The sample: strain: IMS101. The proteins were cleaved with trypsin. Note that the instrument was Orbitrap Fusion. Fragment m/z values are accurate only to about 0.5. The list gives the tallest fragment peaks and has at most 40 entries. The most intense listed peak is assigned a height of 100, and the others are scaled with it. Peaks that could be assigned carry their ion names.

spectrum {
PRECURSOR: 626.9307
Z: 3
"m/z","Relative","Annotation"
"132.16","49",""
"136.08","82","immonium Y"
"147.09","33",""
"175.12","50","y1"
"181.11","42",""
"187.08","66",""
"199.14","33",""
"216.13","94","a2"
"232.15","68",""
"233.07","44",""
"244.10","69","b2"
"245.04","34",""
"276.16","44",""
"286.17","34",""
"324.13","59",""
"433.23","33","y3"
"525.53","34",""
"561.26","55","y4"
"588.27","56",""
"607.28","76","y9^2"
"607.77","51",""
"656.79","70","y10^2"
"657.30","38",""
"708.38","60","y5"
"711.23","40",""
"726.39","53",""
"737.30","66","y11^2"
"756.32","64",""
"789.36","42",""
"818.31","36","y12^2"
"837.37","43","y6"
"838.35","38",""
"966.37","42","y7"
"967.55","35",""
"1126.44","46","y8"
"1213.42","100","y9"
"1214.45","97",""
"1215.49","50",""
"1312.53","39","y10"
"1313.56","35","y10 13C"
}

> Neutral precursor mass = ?
Neutral mass: 1877.770 Da; formula: (m/z − 1.00728) × 3.

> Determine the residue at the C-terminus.
Arginine, i.e. R.

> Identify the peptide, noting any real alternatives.
#1 GWYC[Carbamidomethyl]VSC[Carbamidomethyl]EEFKEER	secure

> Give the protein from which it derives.
Methionine--tRNA ligase (metG, Q114L1), residues 130 to 143.